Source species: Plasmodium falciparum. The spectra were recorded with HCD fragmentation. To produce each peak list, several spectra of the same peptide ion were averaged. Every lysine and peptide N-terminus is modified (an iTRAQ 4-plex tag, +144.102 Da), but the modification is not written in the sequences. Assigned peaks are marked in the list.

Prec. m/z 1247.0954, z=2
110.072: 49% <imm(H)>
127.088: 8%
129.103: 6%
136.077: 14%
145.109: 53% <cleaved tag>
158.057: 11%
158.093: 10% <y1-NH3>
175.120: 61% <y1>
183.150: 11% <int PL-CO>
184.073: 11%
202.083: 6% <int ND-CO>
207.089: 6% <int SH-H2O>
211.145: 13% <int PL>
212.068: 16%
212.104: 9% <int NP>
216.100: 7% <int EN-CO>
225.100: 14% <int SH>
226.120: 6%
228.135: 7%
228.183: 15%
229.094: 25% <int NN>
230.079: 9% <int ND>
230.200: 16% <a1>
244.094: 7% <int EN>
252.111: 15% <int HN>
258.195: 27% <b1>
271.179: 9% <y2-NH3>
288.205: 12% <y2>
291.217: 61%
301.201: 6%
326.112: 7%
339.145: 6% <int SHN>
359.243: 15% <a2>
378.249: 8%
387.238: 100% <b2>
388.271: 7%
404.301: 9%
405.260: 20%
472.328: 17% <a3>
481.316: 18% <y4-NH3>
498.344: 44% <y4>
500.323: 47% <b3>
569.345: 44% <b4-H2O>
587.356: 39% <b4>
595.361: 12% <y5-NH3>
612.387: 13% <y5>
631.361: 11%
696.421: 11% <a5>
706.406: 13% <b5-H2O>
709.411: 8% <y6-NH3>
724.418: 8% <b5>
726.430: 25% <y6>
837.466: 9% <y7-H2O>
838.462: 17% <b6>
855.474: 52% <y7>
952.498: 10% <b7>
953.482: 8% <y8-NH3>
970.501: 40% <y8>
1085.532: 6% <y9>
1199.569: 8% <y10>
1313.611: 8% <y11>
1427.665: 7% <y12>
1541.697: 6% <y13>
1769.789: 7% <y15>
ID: LEISHNNNNNNDDENNPLLR
Confidence: 99%
PTMs: only the fixed ones | Molecular formula: C98[13C]3H161N34[15N]O39 | Monoisotopic mass: 2492.1762 Da | Intensity explained: 81% | Stretches of unproven order: P17-L18